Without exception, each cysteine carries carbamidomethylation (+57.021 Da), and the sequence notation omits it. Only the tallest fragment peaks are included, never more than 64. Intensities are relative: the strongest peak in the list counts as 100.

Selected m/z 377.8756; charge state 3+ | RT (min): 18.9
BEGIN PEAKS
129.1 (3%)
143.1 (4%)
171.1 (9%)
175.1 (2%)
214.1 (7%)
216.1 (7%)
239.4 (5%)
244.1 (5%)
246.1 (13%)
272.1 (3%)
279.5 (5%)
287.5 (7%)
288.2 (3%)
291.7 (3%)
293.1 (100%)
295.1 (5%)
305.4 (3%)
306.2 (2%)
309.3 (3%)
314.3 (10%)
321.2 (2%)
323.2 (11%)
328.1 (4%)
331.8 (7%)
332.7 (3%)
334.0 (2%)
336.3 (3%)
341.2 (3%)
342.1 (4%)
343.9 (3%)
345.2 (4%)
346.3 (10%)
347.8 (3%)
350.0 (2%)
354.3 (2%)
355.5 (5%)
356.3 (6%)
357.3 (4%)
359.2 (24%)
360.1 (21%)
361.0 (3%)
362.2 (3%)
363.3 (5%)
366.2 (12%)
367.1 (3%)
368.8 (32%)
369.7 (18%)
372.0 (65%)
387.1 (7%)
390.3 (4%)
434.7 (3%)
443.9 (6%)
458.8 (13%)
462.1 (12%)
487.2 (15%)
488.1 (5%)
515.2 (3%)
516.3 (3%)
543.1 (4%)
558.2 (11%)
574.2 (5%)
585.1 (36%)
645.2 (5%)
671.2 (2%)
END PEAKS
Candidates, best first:
1) SKTEQAQLAR: 0.99
Modifications: none
Calculated monoisotopic mass: 1130.6044 Da
Mass error: +0.5 ppm
Source protein: Soluble lytic murein transglycosylase (slt, P0AGC4)
Residues: 439-448
Neutral mass: 1130.605 Da
Peak labels:
BEGIN PEAKS
129.1 (3%) = n/a
143.1 (4%) = n/a
171.1 (9%) = n/a
175.1 (2%) = y(1)
214.1 (7%) = n/a
216.1 (7%) = b(2)
239.4 (5%) = n/a
244.1 (5%) = n/a
246.1 (13%) = y(2)
272.1 (3%) = n/a
279.5 (5%) = n/a
287.5 (7%) = n/a
288.2 (3%) = n/a
291.7 (3%) = n/a
293.1 (100%) = n/a
295.1 (5%) = n/a
305.4 (3%) = n/a
306.2 (2%) = n/a
309.3 (3%) = n/a
314.3 (10%) = b(6)-H2O 2+
321.2 (2%) = n/a
323.2 (11%) = b(6) 2+
328.1 (4%) = n/a
331.8 (7%) = n/a
332.7 (3%) = n/a
334.0 (2%) = n/a
336.3 (3%) = n/a
341.2 (3%) = n/a
342.1 (4%) = n/a
343.9 (3%) = n/a
345.2 (4%) = n/a
346.3 (10%) = n/a
347.8 (3%) = n/a
350.0 (2%) = n/a
354.3 (2%) = n/a
355.5 (5%) = n/a
356.3 (6%) = n/a
357.3 (4%) = n/a
359.2 (24%) = y(3)
360.1 (21%) = n/a
361.0 (3%) = n/a
362.2 (3%) = n/a
363.3 (5%) = n/a
366.2 (12%) = n/a
367.1 (3%) = n/a
368.8 (32%) = n/a
369.7 (18%) = n/a
372.0 (65%) = precursor-H2O 3+
387.1 (7%) = n/a
390.3 (4%) = n/a
434.7 (3%) = n/a
443.9 (6%) = n/a
458.8 (13%) = y(8) 2+
462.1 (12%) = n/a
487.2 (15%) = y(4)
488.1 (5%) = y(4) M+1
515.2 (3%) = n/a
516.3 (3%) = n/a
543.1 (4%) = n/a
558.2 (11%) = y(5)
574.2 (5%) = b(5)
585.1 (36%) = n/a
645.2 (5%) = b(6)
671.2 (2%) = n/a
END PEAKS

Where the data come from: This sample is of Escherichia coli origin. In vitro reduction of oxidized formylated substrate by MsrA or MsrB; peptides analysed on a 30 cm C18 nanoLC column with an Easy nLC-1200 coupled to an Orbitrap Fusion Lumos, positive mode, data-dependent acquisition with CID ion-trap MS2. The sample: method: C18 nanoLC, Orbitrap Fusion Lumos, positive mode, DDA CID. Enzyme: trypsin. Fragmentation technique: CID. Fragment masses are of low resolution, good to about 0.5 m/z.